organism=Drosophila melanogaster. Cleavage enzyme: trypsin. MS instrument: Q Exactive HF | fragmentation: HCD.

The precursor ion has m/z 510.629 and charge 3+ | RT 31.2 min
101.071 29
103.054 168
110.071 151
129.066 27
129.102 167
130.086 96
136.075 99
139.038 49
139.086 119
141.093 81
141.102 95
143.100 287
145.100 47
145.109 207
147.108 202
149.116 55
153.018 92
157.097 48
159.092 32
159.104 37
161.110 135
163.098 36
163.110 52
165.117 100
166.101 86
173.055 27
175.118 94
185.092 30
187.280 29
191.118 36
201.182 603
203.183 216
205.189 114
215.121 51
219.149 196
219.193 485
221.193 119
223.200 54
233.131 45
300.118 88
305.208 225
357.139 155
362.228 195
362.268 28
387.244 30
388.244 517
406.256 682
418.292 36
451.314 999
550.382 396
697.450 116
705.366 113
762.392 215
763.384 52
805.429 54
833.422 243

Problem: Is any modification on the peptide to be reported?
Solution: Yes. To report: an iTRAQ 8-plex tag on the N-terminus and an iTRAQ 8-plex tag on K9.

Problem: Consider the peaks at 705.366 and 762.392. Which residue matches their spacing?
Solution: Taking the difference yields 57.026, in agreement with glycine (G), residue mass 57.021.

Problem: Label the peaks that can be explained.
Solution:
- 451.314: y1
- 406.256: b1
- 550.382: y2
- 833.422: b6
- 305.208: cleaved tag
- 762.392: b5
- 357.139: PSDG internal
- 697.450: y3
- 705.366: b4
- 300.118: PSD internal
- 805.429: a6

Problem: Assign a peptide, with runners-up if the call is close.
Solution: {"(itraq8)-TPSDGAFVK(itraq8)": "99%"}